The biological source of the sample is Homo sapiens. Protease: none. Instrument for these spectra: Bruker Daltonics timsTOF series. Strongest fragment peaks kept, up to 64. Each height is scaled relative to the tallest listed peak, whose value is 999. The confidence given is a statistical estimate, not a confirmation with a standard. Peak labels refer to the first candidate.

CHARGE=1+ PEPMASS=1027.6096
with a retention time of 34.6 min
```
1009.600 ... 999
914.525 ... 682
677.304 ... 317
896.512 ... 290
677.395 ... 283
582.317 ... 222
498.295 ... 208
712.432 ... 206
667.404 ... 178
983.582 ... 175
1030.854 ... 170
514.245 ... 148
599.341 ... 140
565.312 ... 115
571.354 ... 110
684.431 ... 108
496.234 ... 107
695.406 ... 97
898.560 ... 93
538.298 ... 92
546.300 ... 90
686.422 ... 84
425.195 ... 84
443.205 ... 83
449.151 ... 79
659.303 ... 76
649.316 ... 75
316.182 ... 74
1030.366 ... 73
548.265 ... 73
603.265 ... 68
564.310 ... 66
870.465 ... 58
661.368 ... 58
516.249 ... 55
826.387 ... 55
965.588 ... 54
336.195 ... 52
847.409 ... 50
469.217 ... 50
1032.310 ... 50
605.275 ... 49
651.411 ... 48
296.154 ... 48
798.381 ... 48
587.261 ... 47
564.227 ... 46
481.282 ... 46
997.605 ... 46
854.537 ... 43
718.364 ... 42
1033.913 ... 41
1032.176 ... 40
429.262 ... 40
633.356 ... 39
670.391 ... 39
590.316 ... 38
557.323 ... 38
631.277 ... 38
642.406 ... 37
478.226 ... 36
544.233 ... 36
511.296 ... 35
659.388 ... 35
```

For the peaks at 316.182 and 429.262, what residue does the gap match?
The distance between the peaks is 113.080, which fits the residue mass of leucine or isoleucine (L/I), 113.084.

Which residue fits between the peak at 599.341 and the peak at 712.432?
The spacing comes out at 113.091. That corresponds to leucine or isoleucine (L/I), residue mass 113.084.

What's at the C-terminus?
L/I = leucine or isoleucine.

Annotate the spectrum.
1009.600 precursor-H2O
896.512 b8
582.317 b5-NH3
498.295 b4
712.432 b6
599.341 b5
571.354 a5
684.431 a6
695.406 b6-NH3
898.560 y8
686.422 y6
316.182 y3
481.282 b4-NH3
429.262 y4

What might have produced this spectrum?
EVIRTLPSL [confident]
Probable second peptide in the scan: EIAEAYLGY, 1+, precursor 1028.49. Ions: b4 443.205, b5 514.245, b6 677.304, b8 847.409